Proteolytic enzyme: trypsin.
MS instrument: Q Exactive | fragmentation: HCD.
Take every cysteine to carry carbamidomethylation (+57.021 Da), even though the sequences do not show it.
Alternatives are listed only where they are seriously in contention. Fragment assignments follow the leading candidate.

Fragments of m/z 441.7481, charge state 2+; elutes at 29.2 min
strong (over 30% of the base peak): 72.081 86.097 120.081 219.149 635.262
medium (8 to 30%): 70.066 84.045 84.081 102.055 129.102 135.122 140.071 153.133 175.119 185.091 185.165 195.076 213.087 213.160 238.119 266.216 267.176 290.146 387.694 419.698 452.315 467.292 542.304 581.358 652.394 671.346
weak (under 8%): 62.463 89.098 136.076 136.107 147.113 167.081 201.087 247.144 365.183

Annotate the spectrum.
V immonium at 72.08 | E-H2O immonium at 84.05 | L/I immonium at 86.10 | a1 at 102.06 | y1-H2O at 135.12 | y1-NH3 at 136.11 | y1 at 153.13 | b2-H2O at 213.09 | y2 at 266.22 | y4 at 452.32 | y5 at 581.36 | y6 at 652.39

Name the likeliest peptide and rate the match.
ETAESVLK[Label:13C(6)] (99%)

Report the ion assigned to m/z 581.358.
What appears at m/z 581.358 is y5, namely the last 5 residues (ESVLK), charge 1+.

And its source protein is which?
Heat shock 70 kDa protein 4 (Hspa4, Q61316), residues 127 to 134.